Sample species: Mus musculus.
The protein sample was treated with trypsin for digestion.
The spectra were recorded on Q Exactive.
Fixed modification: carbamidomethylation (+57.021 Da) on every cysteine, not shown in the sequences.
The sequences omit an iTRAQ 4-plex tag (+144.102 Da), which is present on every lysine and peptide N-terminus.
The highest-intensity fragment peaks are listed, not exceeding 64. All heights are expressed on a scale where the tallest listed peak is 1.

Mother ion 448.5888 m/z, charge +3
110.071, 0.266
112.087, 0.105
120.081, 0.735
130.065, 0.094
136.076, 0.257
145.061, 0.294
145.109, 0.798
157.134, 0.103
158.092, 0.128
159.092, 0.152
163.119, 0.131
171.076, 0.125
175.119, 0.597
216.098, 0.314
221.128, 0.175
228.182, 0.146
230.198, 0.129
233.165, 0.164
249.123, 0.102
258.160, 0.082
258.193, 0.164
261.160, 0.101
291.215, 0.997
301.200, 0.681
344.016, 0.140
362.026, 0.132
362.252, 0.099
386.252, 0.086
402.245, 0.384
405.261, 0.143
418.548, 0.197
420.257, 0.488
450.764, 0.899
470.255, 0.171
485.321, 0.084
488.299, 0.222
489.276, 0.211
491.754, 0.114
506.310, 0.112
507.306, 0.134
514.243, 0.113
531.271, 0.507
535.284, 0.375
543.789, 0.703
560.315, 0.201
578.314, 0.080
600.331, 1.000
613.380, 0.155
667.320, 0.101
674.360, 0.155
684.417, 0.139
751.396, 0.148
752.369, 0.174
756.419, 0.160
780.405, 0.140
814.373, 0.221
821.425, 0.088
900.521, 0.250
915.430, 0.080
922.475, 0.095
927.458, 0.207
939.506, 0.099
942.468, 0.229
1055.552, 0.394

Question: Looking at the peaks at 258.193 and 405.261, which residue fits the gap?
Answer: A gap of 147.068 fits phenylalanine (F), residue mass 147.068.

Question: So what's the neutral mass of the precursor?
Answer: Evaluating 3 × (m/z − 1.00728) gives 1342.745 Da.

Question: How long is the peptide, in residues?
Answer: The peptide has 8 residues.

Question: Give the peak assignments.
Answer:
291.215	y1
420.257	y2
535.284	y3
939.506	y6
470.255	y6²⁺
543.789	y7²⁺
258.193	b1
405.261	b2
506.310	b3
402.245	y2-H2O
674.360	y4-NH3
821.425	y5-NH3
922.475	y6-NH3
488.299	b3-H2O
230.198	a1
112.087	imm R-NH3
120.081	imm F
145.109	cleaved tag

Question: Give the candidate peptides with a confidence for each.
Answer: IFTFRDEK, probability 0.99

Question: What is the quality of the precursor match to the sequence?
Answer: The calculated m/z equals 448.5902; accordingly, the error equals -3.2 ppm.

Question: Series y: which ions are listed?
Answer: y1, y2, y3, y6 and y7.

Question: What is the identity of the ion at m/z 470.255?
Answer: The identity of the m/z 470.255 peak is y6²⁺: the last 6 residues (TFRDEK), charge 2+.